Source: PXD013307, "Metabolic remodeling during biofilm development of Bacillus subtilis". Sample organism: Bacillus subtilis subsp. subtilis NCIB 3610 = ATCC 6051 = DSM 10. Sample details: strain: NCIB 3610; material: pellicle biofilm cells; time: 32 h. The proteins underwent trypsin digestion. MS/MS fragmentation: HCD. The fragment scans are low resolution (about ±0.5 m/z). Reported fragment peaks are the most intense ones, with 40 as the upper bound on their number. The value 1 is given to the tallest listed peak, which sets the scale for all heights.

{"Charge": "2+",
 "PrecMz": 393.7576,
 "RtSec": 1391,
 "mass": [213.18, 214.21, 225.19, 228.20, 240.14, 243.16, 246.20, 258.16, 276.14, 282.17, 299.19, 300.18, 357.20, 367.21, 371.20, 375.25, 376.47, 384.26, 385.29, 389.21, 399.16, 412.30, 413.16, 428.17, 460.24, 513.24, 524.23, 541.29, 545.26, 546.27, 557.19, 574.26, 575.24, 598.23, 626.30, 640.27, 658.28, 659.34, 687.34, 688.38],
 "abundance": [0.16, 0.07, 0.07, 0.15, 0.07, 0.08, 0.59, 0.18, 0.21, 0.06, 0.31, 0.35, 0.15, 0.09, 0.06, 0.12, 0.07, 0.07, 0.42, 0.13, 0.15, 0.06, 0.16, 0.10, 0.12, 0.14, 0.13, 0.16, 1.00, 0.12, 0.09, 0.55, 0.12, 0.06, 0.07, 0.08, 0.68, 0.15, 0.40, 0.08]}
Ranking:
#1 KIGIEVK (0.99)
Molecular formula: C36H67N9O10; Monoisotopic mass: 785.5011 Da; Precursor error: -0.6 ppm; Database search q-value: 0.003; From protein: Oligopeptide-binding protein AppA (appA, P42061); Protein positions: 409-415; Species: Bacillus subtilis; Measured neutral mass: 785.501 Da; Residues the ladder does not order: V6-K7
Matched peaks: 545.26 [y5], 658.28 [y6], 246.20 [y2], 299.19 [b3], 541.29 [b5], 357.20 [y3-H2O], 228.20 [y2-H2O], 659.34 [y6 M+1], 524.23 [b5-NH3], 375.25 [y3], 546.27 [y5 M+1], 225.19 [b2-NH3], 384.26 [a4], 282.17 [b3-NH3], 412.30 [b4]